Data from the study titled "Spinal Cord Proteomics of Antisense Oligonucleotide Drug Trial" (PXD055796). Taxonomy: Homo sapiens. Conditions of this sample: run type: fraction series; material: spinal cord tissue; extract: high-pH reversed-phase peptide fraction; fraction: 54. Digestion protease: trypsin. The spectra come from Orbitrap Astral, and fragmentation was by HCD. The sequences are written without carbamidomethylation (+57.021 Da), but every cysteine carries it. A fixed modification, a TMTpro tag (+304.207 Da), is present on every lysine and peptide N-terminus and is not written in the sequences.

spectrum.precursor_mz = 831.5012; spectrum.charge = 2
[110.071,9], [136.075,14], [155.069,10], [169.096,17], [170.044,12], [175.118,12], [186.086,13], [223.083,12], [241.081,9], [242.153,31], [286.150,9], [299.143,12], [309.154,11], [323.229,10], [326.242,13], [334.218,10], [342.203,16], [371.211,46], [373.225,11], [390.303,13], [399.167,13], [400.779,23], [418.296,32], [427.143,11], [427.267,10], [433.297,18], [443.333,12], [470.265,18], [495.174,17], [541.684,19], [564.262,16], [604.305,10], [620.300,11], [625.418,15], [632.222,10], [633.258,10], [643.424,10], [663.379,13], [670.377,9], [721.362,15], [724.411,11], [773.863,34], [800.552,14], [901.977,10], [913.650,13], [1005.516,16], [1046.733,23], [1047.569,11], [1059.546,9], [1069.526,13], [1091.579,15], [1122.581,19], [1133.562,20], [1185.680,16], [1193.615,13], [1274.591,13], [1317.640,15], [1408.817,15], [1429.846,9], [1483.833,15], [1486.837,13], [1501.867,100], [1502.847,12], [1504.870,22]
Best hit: IAVLVLLNEMSR (probable)
Modifications: only the fixed ones; Elemental formula: C68[13C]7H133N17[15N]2O20S; Theoretical neutral mass: 1660.9871 Da; Precursor mass error: +0.5 ppm; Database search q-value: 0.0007; Measured neutral mass: 1660.988 Da
Annotation: b1 at 418.296; b5 at 800.552; b6 at 913.650; a1 at 390.303; y1 at 175.118